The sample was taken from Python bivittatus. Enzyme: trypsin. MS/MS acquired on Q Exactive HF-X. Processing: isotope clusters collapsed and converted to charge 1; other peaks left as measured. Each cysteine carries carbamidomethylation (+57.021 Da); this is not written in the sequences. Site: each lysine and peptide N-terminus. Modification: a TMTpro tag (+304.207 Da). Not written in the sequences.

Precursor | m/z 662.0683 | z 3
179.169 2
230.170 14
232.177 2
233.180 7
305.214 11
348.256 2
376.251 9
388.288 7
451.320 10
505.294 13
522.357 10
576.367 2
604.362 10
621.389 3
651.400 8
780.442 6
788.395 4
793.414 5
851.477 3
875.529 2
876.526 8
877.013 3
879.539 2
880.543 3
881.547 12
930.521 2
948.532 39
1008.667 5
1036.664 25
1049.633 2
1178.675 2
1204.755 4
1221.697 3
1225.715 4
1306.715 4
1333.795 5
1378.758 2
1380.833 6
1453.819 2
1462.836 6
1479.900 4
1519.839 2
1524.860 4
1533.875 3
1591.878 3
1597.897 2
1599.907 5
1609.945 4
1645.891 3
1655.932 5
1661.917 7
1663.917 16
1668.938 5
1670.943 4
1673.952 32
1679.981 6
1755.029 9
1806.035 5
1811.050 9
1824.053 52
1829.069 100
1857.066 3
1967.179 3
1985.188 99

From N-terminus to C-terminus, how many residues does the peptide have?
Number of residues: 10.

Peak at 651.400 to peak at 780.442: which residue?
The gap amounts to 129.042; the matching residue is glutamate (E) at residue mass 129.043.

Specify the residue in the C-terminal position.
Residue: lysine (K).

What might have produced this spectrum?
AEVKPAEEAK (0.99)

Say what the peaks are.
451.320 → y1
522.357 → y2
651.400 → y3
780.442 → y4
851.477 → y5
948.532 → y6
1380.833 → y7
1479.900 → y8
376.251 → b1
505.294 → b2
604.362 → b3
1036.664 → b4
1204.755 → b6
1333.795 → b7
1462.836 → b8
1533.875 → b9
930.521 → y6-H2O
348.256 → a1
576.367 → a3
1008.667 → a4
305.214 → cleaved tag